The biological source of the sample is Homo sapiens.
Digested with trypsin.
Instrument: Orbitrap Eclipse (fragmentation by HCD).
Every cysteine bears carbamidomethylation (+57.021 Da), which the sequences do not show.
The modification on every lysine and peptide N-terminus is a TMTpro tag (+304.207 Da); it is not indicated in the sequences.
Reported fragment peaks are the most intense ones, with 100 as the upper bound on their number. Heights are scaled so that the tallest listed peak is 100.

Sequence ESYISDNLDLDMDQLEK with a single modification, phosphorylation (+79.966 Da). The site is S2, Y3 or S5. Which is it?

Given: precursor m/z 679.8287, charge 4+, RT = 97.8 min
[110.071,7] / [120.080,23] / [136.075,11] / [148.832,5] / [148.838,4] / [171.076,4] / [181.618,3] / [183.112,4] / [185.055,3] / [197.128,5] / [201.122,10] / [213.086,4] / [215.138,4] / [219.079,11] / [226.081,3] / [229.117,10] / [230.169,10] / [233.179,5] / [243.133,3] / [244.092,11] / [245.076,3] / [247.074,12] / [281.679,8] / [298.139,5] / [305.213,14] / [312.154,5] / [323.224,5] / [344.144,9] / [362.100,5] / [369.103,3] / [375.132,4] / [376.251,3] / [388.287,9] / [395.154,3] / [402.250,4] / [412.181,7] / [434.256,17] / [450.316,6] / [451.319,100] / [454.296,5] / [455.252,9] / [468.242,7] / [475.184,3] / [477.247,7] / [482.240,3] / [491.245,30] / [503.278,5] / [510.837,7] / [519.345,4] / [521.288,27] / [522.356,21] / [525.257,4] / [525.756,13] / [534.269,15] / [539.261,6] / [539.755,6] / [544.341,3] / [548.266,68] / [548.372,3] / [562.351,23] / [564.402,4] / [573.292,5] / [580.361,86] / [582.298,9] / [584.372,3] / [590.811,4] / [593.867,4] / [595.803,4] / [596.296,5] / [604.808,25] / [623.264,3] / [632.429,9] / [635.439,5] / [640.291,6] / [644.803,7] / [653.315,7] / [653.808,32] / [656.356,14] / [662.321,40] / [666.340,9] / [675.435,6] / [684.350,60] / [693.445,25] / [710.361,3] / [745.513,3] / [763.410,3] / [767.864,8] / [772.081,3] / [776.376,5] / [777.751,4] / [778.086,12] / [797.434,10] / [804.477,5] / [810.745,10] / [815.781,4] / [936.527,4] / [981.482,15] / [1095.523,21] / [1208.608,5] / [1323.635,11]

Take b3 at 684.350 and b4 at 797.434: this evidence fits S5 and not Y3. On the basis of b2 at 521.288, b3 at 684.350 and b4 at 797.434, the site that fits is S5, not S2. Answer: S5 (ESYIS[+79.9663]DNLDLDMDQLEK).

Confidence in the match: 0.99
Peak identities: [(451.319, "y1"), (580.361, "y2"), (693.445, "y3"), (936.527, "y5"), (434.256, "b1"), (521.288, "b2"), (684.350, "b3"), (797.434, "b4"), (562.351, "y2-18"), (281.679, "y2-18^2"), (675.435, "y3-18"), (804.477, "y4-17"), (402.250, "y4-18^2"), (503.278, "b2-18"), (666.340, "b3-18"), (981.482, "b6-98"), (1095.523, "b7-98"), (1208.608, "b8-98"), (1323.635, "b9-98"), (656.356, "a3"), (201.122, "int(LD-28)"), (215.138, "int(LE-28)"), (219.079, "int(DM-28)"), (229.117, "int(LD)"), (243.133, "int(LE)"), (244.092, "int(DQ)"), (247.074, "int(DM)"), (344.144, "int(DLD)"), (362.100, "int(DMD)"), (375.132, "int(MDQ)"), (475.184, "int(DLDM)"), (136.075, "Imm-Y"), (305.213, "cleaved tag")]